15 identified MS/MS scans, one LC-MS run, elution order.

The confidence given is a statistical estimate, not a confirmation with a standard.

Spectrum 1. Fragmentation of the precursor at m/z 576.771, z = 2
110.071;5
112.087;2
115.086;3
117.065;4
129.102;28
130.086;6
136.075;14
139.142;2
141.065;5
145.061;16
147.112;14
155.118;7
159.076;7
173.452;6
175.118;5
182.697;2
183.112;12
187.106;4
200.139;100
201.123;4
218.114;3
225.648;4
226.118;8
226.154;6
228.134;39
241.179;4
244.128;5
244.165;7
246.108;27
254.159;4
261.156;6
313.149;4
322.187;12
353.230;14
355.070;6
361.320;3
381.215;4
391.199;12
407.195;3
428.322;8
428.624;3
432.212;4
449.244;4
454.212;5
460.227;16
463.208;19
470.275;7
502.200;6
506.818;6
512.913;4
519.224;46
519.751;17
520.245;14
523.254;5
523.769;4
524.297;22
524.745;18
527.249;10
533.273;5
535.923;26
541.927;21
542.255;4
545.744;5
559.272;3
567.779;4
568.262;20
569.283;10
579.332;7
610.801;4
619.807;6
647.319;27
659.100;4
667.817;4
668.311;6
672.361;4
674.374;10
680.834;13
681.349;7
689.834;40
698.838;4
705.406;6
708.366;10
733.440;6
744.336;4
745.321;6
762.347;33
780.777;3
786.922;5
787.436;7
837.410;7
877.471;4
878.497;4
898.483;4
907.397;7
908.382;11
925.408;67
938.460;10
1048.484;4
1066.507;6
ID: NLYDKPC[+58.0055]NK - high, 90%
Annotated peaks:
129.102: y1-H2O
130.086: y1-NH3
136.075: Imm-Y
147.112: y1
200.139: a2
226.154: KP internal
228.134: b2
244.128: y2-NH3
261.156: y2
391.199: b3
407.195: YDK internal
463.208: y7(2+)
502.200: y4-NH3
519.224: y4
519.751: y8(2+)
568.262: prec-NH3(2+)
647.319: y5
744.336: y6-H2O
745.321: y6-NH3
762.347: y6
907.397: y7-H2O
908.382: y7-NH3
925.408: y7

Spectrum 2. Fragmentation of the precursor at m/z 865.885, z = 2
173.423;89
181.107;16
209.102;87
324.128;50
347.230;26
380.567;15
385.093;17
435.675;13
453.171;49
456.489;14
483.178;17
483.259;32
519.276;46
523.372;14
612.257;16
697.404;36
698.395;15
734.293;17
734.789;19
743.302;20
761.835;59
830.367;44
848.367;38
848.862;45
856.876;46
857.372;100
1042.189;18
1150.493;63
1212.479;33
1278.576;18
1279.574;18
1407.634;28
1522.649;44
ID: AHDEKNEC[+58.0055]NIGDTVK - high, 90%
Protein match: Small ribosomal subunit protein uS17 (rpsQ, C0CVH7)
Residues: 53-67
Protein's organism: [Clostridium] asparagiforme
Annotated peaks:
181.107: a2
209.102: b2
324.128: b3
347.230: y3
453.171: b4
519.276: y5
734.293: b13-H2O(2+)
734.789: b13-NH3(2+)
743.302: b13(2+)
761.835: y13(2+)
830.367: y14(2+)
856.876: prec-H2O(2+)
857.372: prec-NH3(2+)
1150.493: y10
1212.479: b10
1278.576: y11
1279.574: y11 13C
1407.634: y12
1522.649: y13

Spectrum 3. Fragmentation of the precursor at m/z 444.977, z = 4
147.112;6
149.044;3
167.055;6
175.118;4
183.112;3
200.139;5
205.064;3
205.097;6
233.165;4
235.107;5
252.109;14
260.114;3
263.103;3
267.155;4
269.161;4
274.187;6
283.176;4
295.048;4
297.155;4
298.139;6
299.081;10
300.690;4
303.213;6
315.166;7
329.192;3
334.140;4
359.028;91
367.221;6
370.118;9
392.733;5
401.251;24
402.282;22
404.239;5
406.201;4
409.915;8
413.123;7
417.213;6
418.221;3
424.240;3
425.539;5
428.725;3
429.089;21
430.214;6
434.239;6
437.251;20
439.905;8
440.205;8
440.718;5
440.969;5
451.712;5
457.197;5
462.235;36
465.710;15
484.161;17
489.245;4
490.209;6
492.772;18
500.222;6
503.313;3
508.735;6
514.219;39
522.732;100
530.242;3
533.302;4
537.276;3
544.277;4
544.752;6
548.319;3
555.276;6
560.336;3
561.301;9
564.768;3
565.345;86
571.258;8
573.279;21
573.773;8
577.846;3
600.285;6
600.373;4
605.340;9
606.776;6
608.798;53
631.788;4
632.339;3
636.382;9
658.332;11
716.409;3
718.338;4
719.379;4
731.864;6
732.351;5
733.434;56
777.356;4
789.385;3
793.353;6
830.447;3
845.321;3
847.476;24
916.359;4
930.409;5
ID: KADFVAC[+58.0055]HNPAYVRK - high, 90%
Protein match: Pyruvate:ferredoxin oxidoreductase (nifJ, A0A3E2VL12)
Residues: 479-493
Protein's organism: Enterocloster citroniae
Annotated peaks:
147.112: y1
183.112: b2-NH3
200.139: b2
235.107: AY internal
252.109: HN internal
263.103: DF internal
283.176: y4(2+)
297.155: b3-H2O
298.139: b3-NH3
299.081: C[+58.0055]H internal
303.213: y2
315.166: b3
334.140: ADF internal
367.221: y6(2+)
370.118: AC[+58.0055]H internal
402.282: y3
406.201: y10(3+)
413.123: C[+58.0055]HN internal
424.240: y7(2+)
434.239: a4
440.718: prec-NH3(4+)
440.969: prec-NH3(4+) 13C
457.197: b8-NH3(2+)
462.235: b4
465.710: b8(2+)
484.161: AC[+58.0055]HN internal
492.772: y8(2+)
514.219: b9-NH3(2+)
522.732: b9(2+)
544.277: b5-NH3
548.319: y4-NH3
561.301: b5
564.768: y9-NH3(2+)
565.345: y4
571.258: b10(2+)
573.279: y9(2+)
600.285: y10-NH3(2+)
606.776: b11(2+)
608.798: y10(2+)
632.339: b6
636.382: y5
658.332: y11(2+)
716.409: y6-NH3
731.864: y12(2+)
733.434: y6
789.385: y13(2+)
793.353: b7
830.447: y7-NH3
847.476: y7
930.409: b8

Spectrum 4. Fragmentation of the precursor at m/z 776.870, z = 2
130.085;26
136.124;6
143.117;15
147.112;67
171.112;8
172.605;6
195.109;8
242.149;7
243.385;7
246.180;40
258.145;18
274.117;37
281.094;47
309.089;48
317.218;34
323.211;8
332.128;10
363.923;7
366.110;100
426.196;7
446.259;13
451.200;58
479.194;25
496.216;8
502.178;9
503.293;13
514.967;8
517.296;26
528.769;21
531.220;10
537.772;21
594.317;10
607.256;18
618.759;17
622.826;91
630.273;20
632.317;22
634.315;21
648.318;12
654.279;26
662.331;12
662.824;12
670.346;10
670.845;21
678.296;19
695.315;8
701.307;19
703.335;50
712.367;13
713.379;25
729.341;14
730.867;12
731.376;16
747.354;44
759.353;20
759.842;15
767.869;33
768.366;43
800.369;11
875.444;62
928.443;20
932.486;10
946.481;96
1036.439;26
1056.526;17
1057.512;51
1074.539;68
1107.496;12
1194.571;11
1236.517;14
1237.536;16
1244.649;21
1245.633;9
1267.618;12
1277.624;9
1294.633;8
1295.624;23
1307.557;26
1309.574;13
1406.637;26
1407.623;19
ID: FC[+58.0055]GIQAKDDAEAVK - high, 90%
Annotated peaks:
130.085: y1-NH3
143.117: GI-CO internal
147.112: y1
171.112: GI internal
242.149: IQ internal
246.180: y2
281.094: a2
309.089: b2
317.218: y3
332.128: C[+58.0055]GI internal
366.110: b3
446.259: y4
451.200: a4
479.194: b4
517.296: y5
528.769: y10-H2O(2+)
537.772: y10(2+)
594.317: y11(2+)
607.256: b5
618.759: b11(2+)
622.826: y12(2+)
632.317: y6
654.279: b12(2+)
678.296: b6
703.335: y13(2+)
729.341: y7-H2O
747.354: y7
767.869: prec-H2O(2+)
768.366: prec-H2O(2+) 13C
875.444: y8
946.481: y9
1036.439: b9
1056.526: y10-H2O
1057.512: y10-NH3
1074.539: y10
1236.517: b11
1244.649: y12
1307.557: b12
1406.637: b13

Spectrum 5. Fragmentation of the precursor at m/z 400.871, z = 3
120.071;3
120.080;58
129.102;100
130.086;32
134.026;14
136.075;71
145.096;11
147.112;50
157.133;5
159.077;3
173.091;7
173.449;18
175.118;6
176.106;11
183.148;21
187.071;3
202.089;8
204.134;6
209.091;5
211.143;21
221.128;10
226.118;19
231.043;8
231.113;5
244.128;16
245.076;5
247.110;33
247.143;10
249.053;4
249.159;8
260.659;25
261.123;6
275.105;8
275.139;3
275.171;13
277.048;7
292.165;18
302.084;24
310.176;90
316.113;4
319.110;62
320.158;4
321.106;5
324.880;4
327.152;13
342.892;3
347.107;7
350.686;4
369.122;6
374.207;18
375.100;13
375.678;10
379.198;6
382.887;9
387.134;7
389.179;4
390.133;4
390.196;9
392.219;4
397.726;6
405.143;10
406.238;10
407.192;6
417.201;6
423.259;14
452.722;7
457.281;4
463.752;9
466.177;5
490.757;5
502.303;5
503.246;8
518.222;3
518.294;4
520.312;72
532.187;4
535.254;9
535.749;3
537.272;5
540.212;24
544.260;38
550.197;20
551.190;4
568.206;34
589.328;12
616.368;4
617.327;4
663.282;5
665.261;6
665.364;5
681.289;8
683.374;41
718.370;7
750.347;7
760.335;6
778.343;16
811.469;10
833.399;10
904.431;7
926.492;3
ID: LC[+58.0055]DKYPIYK - high, 90%
Annotated peaks:
129.102: y1-H2O
130.086: y1-NH3
136.075: Imm-Y
147.112: y1
247.110: a2
260.659: y4(2+)
275.105: b2
292.165: y2-H2O
310.176: y2
374.207: YPI internal
390.133: b3
397.726: y6-NH3(2+)
405.143: C[+58.0055]DK internal
406.238: y6(2+)
407.192: DKY internal
423.259: y3
463.752: y7(2+)
502.303: y4-H2O
518.222: b4
520.312: y4
535.254: y8-H2O(2+)
535.749: y8-NH3(2+)
537.272: YPIY internal
544.260: y8(2+)
568.206: C[+58.0055]DKY internal
663.282: b5-H2O
681.289: b5
683.374: y5
750.347: a6
760.335: b6-H2O
778.343: b6
811.469: y6
926.492: y7

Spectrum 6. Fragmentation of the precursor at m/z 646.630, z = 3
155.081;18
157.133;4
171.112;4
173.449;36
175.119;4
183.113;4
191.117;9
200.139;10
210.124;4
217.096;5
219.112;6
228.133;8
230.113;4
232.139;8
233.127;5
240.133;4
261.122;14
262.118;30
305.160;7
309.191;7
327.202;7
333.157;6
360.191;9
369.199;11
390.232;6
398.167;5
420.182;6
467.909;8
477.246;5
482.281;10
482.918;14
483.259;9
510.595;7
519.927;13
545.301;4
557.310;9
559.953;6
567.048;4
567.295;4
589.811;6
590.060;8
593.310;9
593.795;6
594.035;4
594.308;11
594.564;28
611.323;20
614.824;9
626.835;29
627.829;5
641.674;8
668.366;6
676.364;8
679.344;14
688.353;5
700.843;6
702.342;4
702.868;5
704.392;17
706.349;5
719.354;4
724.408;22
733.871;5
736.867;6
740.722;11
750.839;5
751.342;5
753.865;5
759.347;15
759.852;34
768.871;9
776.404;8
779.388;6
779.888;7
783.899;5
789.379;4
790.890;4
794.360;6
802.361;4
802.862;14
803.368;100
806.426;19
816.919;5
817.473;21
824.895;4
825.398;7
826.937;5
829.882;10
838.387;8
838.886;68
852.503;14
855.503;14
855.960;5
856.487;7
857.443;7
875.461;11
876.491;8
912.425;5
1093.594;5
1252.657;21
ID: GGFASC[+58.0055]EDNFKIEIHGR - high, 90%
Protein match: Amidohydrolase (CLOSTASPAR_05263, C0D7L6)
Residues: 171-187
Protein's organism: [Clostridium] asparagiforme
Annotated peaks:
175.119: y1
232.139: y2
262.118: b3
305.160: a4
333.157: b4
369.199: y3
420.182: b5
482.281: y4
557.310: y9(2+)
593.310: y5-H2O
611.323: y5
614.824: y10(2+)
679.344: y11(2+)
724.408: y6
751.342: y12-NH3(2+)
759.852: y12(2+)
794.360: y13-H2O(2+)
803.368: y13(2+)
829.882: y14-H2O(2+)
838.886: y14(2+)
852.503: y7
912.425: y15(2+)

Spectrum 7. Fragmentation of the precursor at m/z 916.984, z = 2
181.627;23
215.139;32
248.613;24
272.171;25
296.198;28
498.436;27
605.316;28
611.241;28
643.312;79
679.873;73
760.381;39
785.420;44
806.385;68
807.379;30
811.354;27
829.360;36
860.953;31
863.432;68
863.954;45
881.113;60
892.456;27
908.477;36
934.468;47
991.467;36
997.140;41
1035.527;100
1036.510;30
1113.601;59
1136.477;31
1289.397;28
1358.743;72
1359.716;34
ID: ITVC[+58.0055]PLLTKYPQGGER - high, 90%
Protein match: Ion-translocating oxidoreductase complex subunit C (rsxC, A0ABV1DFK0)
Residues: 225-240
Protein's organism: Enterocloster hominis
Annotated peaks:
215.139: b2
296.198: b3-H2O
643.312: y6
679.873: y12(2+)
760.381: y13(2+)
806.385: y7
908.477: prec-NH3(2+)
934.468: y8
1035.527: y9
1358.743: y12

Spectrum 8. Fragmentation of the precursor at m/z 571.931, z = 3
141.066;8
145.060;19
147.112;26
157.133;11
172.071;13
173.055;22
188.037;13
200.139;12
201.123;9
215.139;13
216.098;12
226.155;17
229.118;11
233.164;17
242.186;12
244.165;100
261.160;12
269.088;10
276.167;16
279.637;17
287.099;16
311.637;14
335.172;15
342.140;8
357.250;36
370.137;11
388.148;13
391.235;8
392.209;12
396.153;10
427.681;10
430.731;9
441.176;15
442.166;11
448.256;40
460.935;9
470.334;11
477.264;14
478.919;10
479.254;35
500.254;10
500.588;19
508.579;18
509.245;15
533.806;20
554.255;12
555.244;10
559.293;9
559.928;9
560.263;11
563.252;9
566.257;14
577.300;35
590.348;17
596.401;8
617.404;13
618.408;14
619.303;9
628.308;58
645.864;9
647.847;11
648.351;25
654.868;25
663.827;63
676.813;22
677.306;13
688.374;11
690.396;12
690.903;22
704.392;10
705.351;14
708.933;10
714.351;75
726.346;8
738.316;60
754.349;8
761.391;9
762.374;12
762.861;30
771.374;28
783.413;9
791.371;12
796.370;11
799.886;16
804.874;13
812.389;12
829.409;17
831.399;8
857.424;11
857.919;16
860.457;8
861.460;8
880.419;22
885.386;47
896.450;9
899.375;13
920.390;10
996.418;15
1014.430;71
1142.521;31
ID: DGNTAIKEFC[+58.0055]EGFPK - high, 90%
Annotated peaks:
145.060: a2
147.112: y1
172.071: GN internal
173.055: b2
216.098: NT internal
226.155: y2-H2O
242.186: IK internal
244.165: y2
269.088: b3-H2O
287.099: b3
370.137: b4-H2O
388.148: b4
391.235: y3
441.176: b5-H2O
448.256: y4
554.255: b6-H2O
555.244: b6-NH3
559.293: y5-H2O
563.252: y9-NH3(2+)
566.257: prec-NH3(3+)
577.300: y5
619.303: y10-H2O(2+)
628.308: y10(2+)
663.827: y11(2+)
705.351: y12-H2O(2+)
714.351: y12(2+)
738.316: y6
762.374: y13-H2O(2+)
762.861: y13-NH3(2+)
771.374: y13(2+)
791.371: y14-NH3(2+)
799.886: y14(2+)
812.389: b8-NH3
829.409: b8
885.386: y7
996.418: y8-H2O
1014.430: y8
1142.521: y9

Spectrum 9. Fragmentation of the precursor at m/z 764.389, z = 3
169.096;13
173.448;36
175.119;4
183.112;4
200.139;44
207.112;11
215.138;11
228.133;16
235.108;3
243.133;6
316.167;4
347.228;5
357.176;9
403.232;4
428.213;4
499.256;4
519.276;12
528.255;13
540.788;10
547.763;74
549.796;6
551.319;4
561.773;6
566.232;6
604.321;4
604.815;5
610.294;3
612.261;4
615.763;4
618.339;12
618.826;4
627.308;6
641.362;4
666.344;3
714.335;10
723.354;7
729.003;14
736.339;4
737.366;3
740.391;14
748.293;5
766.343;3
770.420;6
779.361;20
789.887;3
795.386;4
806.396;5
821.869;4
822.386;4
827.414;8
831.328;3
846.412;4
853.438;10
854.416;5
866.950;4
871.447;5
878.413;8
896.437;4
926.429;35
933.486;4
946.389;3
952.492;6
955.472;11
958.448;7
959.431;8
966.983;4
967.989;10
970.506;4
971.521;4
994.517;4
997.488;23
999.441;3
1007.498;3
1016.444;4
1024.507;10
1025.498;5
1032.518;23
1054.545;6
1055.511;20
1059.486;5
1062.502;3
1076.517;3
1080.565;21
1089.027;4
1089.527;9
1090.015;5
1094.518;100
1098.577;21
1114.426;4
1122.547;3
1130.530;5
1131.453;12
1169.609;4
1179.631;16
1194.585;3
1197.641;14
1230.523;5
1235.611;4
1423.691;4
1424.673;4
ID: NIEAAQLKETVPAFC[+58.0055]VGDTVK - high, 90%
Protein match: Large ribosomal subunit protein bL19 (rplS, A0A3E2VFS1)
Residues: 7-27
Protein's organism: Enterocloster citroniae
Annotated peaks:
169.096: PA internal
200.139: a2
215.138: IE-CO internal
228.133: b2
243.133: IE internal
316.167: PAF internal
347.228: y3
357.176: b3
428.213: b4
499.256: b5
519.276: y5
540.788: b10-H2O(2+)
547.763: y10(2+)
549.796: b10(2+)
618.339: y6
627.308: b6
740.391: b7
779.361: y7
926.429: y8
967.989: y18(2+)
1032.518: y19(2+)
1076.517: y10-H2O
1080.565: b10-H2O
1094.518: y10
1098.577: b10
1179.631: b11-H2O
1197.641: b11
1423.691: y13

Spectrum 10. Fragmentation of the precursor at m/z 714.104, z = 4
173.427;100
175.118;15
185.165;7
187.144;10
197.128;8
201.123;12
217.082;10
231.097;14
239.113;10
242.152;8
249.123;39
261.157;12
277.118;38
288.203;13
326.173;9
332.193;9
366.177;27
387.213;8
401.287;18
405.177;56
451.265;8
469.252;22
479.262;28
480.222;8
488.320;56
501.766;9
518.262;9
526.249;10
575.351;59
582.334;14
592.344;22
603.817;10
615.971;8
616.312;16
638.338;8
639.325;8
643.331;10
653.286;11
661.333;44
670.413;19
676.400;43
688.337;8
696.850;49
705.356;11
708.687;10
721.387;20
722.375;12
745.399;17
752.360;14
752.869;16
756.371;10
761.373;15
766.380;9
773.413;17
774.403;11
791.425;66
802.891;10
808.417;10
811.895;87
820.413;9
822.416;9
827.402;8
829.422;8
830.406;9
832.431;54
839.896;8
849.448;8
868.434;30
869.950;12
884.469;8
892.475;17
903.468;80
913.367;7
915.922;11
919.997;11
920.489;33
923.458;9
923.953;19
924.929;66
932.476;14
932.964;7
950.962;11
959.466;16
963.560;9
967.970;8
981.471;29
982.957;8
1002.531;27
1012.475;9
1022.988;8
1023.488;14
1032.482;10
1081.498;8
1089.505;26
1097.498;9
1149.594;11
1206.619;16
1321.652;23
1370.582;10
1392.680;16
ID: IDHLIESQC[+58.0055]VTLHEGDLTDTSSLIR - high, 90%
Protein match: GDP-mannose 4,6-dehydratase (gmd, C0CVQ5)
Residues: 43-67
Protein's organism: [Clostridium] asparagiforme
Annotated peaks:
175.118: y1
201.123: a2
288.203: y2
366.177: b3
387.213: y7-H2O(2+)
401.287: y3
451.265: a4
479.262: b4
488.320: y4
575.351: y5
592.344: b5
676.400: y6
688.337: b18(3+)
696.850: b12-H2O(2+)
721.387: b6
773.413: y7-H2O
774.403: y7-NH3
791.425: y7
808.417: b7
820.413: y15-H2O(2+)
829.422: y15(2+)
869.950: y16-H2O(2+)
892.475: y8
915.922: b16-H2O(2+)
924.929: b16(2+)
959.466: y17(2+)
981.471: b17(2+)
1022.988: b18-H2O(2+)
1023.488: y18(2+)
1089.505: b19(2+)
1097.498: b9
1392.680: b12-H2O

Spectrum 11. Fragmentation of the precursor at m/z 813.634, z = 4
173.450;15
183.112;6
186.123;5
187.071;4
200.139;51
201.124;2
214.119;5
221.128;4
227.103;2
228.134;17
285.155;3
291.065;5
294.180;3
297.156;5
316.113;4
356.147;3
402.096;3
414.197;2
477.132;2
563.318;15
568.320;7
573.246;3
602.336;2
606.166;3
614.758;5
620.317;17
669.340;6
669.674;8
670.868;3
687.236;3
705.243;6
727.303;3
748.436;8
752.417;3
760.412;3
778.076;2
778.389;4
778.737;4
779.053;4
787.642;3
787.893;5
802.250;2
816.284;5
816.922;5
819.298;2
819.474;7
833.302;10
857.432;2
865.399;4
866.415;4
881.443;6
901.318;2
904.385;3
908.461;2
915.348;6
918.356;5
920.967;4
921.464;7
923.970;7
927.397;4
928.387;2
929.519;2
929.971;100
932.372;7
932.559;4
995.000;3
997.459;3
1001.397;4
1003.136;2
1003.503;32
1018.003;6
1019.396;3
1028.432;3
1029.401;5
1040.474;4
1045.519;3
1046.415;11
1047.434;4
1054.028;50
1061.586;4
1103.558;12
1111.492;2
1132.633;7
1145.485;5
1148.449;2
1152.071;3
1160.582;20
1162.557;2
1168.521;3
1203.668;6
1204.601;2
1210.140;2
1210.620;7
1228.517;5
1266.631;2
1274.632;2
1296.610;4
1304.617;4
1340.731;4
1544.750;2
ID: NIGEEC[+58.0055]EVNVTFPEEYHAAELAGKPATFK - high, 90%
Protein match: Trigger factor (tig, A0A3E2VFI7)
Residues: 208-236
Protein's organism: Enterocloster citroniae
Annotated peaks:
183.112: VT-H2O internal
186.123: GK internal
187.071: GE internal
200.139: a2
201.124: VT internal
214.119: VN internal
227.103: PE internal
228.134: b2
285.155: b3
291.065: EC[+58.0055] internal
294.180: y2
316.113: GEE internal
356.147: PEE internal
414.197: b4
477.132: GEEC[+58.0055] internal
563.318: y5
602.336: y12(2+)
620.317: y17(3+)
669.340: y18(3+)
669.674: y18(3+) 13C
670.868: y13(2+)
687.236: b6-NH3
727.303: PEEYHA internal
748.436: y7
816.284: b7-NH3
816.922: y15(2+)
819.474: y8
833.302: b7
881.443: y16(2+)
915.348: b8-NH3
920.967: y17-H2O(2+)
921.464: y17-NH3(2+)
929.971: y17(2+)
932.372: b8
932.559: y9
995.000: y18-NH3(2+)
1003.503: y18(2+)
1045.519: y19-NH3(2+)
1046.415: b9
1054.028: y19(2+)
1061.586: y10
1103.558: y20(2+)
1132.633: y11
1145.485: b10
1152.071: y21-NH3(2+)
1160.582: y21(2+)
1203.668: y12
1228.517: b11-H2O
1274.632: y23(2+)
1340.731: y13

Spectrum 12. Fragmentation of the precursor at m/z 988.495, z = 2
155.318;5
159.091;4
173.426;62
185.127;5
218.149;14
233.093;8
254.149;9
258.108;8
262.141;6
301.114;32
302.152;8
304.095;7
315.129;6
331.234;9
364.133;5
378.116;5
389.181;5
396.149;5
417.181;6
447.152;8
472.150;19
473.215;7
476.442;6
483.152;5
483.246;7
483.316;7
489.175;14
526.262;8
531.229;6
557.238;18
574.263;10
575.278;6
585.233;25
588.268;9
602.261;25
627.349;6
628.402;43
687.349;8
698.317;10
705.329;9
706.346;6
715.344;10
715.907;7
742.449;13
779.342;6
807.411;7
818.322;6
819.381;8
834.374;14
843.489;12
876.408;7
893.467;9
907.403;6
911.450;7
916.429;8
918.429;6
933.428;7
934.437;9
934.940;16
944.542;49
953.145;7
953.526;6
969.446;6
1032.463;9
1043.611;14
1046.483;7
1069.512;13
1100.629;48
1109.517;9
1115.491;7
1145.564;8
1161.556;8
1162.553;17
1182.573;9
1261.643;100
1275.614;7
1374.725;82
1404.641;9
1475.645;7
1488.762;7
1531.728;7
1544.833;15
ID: ANDMGIIC[+58.0055]GVTTNPSLIAK - high, 90%
Annotated peaks:
185.127: IA internal
218.149: y2
301.114: b3
302.152: MGI internal
304.095: DMG internal
331.234: y3
417.181: DMGI internal
472.150: b5-NH3
489.175: b5
574.263: a6
585.233: b6-NH3
602.261: b6
628.402: y6
687.349: a7
698.317: b7-NH3
715.344: b7
742.449: y7
843.489: y8
944.542: y9
1043.611: y10
1100.629: y11
1115.491: b11-H2O
1261.643: y12
1374.725: y13
1544.833: y15

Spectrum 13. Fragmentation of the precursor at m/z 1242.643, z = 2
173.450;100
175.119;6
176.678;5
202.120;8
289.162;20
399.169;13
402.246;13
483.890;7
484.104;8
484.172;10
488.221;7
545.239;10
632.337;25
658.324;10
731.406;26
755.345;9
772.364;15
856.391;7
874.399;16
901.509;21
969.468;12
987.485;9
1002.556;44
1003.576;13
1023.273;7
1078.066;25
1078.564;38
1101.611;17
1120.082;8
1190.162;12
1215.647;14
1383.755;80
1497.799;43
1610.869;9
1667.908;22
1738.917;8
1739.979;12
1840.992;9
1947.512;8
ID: DLTPSMTAGINPANVTGIVTELGGR - very high, 99%
PTMs: none
Annotated peaks:
175.119: y1
289.162: y3
402.246: y4
545.239: PSMTAG internal
632.337: y6
731.406: y7
856.391: b9-H2O
874.399: b9
901.509: y9
969.468: b10-H2O
987.485: b10
1002.556: y10
1078.066: y22(2+)
1078.564: y22(2+) 13C
1101.611: y11
1120.082: y23-NH3(2+)
1383.755: y14
1497.799: y15
1610.869: y16
1667.908: y17

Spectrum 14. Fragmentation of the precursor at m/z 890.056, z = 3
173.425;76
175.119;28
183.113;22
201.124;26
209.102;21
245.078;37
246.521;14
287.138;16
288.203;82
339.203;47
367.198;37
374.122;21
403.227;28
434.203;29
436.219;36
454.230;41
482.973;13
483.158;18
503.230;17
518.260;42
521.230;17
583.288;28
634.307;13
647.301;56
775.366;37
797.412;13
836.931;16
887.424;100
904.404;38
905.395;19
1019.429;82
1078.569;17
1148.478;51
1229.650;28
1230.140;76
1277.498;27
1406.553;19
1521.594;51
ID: [Gln->pyro-Glu]-QAALSFSQAFIDEEEDEQEDDIR - very high, 99%
PTMs: cyclisation to pyroglutamate on the N-terminus
Protein match: Ribosome hibernation promoting factor (raiA, C0CVD1)
Residues: 97-119
Protein's organism: [Clostridium] asparagiforme
Annotated peaks:
175.119: y1
183.113: LS-H2O internal
201.124: LS internal
245.078: DE internal
287.138: SQA internal
288.203: y2
339.203: a4
367.198: b4
374.122: DEE internal
403.227: y3
434.203: FSQA internal
436.219: b5-H2O
454.230: b5
518.260: y4
583.288: b6-H2O
647.301: y5
775.366: y6
887.424: b9
904.404: y7
1019.429: y8
1148.478: y9
1277.498: y10
1406.553: y11
1521.594: y12

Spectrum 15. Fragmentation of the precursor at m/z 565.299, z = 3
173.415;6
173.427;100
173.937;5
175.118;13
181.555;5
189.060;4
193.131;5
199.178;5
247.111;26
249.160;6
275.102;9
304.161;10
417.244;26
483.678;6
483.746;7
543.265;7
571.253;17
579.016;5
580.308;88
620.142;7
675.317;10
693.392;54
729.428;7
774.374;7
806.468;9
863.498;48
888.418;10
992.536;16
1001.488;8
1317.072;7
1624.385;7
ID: C[+58.0055]IAGSVLEGLLYLER - high, 90%
Protein match: Selenium-dependent molybdenum hydroxylase system protein, YqeB family (CLOSTASPAR_03391, C0D2A2)
Residues: 256-270
Protein's organism: [Clostridium] asparagiforme
Annotated peaks:
175.118: y1
247.111: a2
275.102: b2
304.161: y2
417.244: y3
571.253: b6-H2O
580.308: y4
693.392: y5
806.468: y6
863.498: y7
888.418: b9
992.536: y8
1001.488: b10

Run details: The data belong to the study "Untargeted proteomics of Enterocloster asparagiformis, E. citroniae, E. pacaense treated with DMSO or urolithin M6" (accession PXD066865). Conditions of this sample: material: cell lysate; treatment: vehicle (DMSO); time: 4 h. Proteolytic enzyme: trypsin. The instrument used was Orbitrap Fusion.